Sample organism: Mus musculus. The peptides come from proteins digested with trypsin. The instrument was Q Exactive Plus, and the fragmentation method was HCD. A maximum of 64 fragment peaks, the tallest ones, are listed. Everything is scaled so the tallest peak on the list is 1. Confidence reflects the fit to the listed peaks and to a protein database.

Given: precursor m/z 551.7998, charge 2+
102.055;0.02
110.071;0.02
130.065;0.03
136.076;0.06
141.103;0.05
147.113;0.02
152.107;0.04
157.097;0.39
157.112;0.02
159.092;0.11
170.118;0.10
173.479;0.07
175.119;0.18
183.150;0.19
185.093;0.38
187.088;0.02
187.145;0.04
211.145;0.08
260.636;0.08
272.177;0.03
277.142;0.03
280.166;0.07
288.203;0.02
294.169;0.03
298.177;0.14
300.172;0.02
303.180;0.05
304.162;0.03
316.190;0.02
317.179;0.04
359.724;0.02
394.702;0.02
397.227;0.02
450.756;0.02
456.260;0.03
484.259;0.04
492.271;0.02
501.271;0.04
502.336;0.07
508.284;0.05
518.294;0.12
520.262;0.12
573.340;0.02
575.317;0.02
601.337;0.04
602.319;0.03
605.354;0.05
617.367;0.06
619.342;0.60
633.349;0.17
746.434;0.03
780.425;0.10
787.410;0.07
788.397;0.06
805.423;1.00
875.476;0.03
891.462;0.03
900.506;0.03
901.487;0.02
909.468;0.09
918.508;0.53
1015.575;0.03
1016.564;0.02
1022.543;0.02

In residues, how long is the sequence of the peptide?
Peptide length = 8 residues.

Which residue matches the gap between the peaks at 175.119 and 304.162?
The step is 129.043; glutamate (E) has residue mass 129.043 and matches it.

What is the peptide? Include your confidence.
#1 SPLWTK(+86.04)ER, 0.90

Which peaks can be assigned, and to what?
- 175.119: y1+ +R
- 304.162: y2+ +E
- 518.294: y3+ +K(+86.04)
- 619.342: y4+ +T
- 805.423: y5+ +W
- 918.508: y6+ +L
- 508.284: y7++ +P
- 185.093: b2+ +SP
- 298.177: b3+ +L
- 484.259: b4+ +W
- 501.271: y3-NH3+
- 601.337: y4-H2O+
- 602.319: y4-NH3+
- 787.410: y5-H2O+
- 788.397: y5-NH3+
- 394.702: y5-NH3++
- 901.487: y6-NH3+
- 450.756: y6-H2O++
- 280.166: b3-H2O+
- 157.097: a2+
- 456.260: a4+
- 183.150: PL-CO internal
- 211.145: PL internal
- 272.177: LW-CO internal
- 300.172: LW internal
- 316.190: TK(+86.04) internal
- 397.227: PLW internal
- 102.055: imm(E)
- 159.092: imm(W)